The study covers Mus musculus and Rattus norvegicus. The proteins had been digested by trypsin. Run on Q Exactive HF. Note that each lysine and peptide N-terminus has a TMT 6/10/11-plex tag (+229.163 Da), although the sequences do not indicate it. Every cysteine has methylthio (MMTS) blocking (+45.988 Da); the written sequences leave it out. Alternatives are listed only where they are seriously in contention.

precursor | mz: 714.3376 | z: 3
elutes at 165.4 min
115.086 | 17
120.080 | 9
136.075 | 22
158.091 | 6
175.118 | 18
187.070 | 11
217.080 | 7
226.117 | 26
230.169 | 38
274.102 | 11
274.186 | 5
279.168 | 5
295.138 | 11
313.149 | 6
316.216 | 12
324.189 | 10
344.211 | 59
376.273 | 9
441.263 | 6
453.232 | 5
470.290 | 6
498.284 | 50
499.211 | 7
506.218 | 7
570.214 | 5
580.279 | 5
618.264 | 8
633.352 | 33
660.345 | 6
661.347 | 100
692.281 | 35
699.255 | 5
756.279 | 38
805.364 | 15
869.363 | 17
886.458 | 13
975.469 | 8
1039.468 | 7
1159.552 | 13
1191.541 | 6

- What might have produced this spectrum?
  - NPGYPQSEGLLGECM(ox)VR (almost certain, 99%)

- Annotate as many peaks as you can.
  136.075 imm Y
158.091 y1-NH3
175.118 y1
187.070 int(EG)
217.080 int(SE)
226.117 int(PQ)
230.169 whole tag
274.102 int(SEG)
274.186 y2
295.138 int(PQS-H2O)
313.149 int(PQS)
316.216 a1
344.211 b1
441.263 b2
470.290 a3
498.284 b3
499.211 int(PQSEG)
506.218 y4-CH4SO
570.214 y4
633.352 a4
661.347 b4
692.281 y6-CH4SO
699.255 y5
756.279 y6
805.364 y7-CH4SO
869.363 y7
886.458 b6
975.469 y9-CH4SO
1039.468 y9
1159.552 b9
1191.541 y11-CH4SO

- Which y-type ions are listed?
  y1, y2, y4, y5, y6, y7 and y9.

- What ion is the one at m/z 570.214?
  The ion at m/z 570.214 is y4, corresponding to the last 4 residues (CMVR), charge 1+.

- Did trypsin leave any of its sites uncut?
  Missed sites: 0.

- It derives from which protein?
  Endophilin-A2 (Sh3gl1, Q62419, Mus musculus), residues 83 to 99 (not unique: other genes encoding it, 1).